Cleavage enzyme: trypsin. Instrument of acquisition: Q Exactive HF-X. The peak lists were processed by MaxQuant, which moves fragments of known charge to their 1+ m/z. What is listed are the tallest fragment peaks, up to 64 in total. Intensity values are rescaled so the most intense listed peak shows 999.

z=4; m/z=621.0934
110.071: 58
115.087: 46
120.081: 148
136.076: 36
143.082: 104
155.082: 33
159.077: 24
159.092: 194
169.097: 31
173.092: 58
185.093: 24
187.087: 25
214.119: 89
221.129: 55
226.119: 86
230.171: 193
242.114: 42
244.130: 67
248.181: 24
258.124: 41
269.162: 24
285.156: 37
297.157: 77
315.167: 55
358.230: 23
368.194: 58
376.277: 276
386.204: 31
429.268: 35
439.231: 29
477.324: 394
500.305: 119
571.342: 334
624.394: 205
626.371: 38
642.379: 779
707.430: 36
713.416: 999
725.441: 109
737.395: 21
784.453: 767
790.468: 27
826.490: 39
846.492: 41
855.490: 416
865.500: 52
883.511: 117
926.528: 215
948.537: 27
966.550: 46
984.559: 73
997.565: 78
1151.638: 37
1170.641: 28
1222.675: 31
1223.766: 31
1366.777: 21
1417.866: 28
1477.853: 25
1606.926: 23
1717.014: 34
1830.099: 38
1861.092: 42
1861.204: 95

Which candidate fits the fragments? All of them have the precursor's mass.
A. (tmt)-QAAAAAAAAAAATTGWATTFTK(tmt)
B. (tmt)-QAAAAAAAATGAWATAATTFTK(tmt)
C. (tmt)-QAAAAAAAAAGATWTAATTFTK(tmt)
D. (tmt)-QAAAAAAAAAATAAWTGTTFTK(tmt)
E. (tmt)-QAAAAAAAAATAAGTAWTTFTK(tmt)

Option D, (tmt)-QAAAAAAAAAATAAWTGTTFTK(tmt). In terms of matched b and y ions, the counts are 15 for A, 14 for B, 15 for C, 18 for D and 15 for E.

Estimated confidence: 99%
Annotation:
int AA-CO: 115.087
immonium F: 120.081
int AA: 143.082
int AT-H2O: 155.082
int TG: 159.077
immonium W: 159.092
int AT: 173.092
int AAA: 214.119
int AAT-H2O: 226.119
intact tag: 230.171
int AAT: 244.130
int AW: 258.124
int AAAA: 285.156
int AAAT: 315.167
b1: 358.230
y1: 376.277
b2: 429.268
y2: 477.324
b3: 500.305
b4: 571.342
y3: 624.394
b5: 642.379
y4-H2O: 707.430
b6: 713.416
y4: 725.441
b7: 784.453
y5: 826.490
b8: 855.490
y6-H2O: 865.500
y6: 883.511
b9: 926.528
y7-H2O: 966.550
y7: 984.559
b10: 997.565
b12-H2O: 1151.638
y8: 1170.641
b13-H2O: 1222.675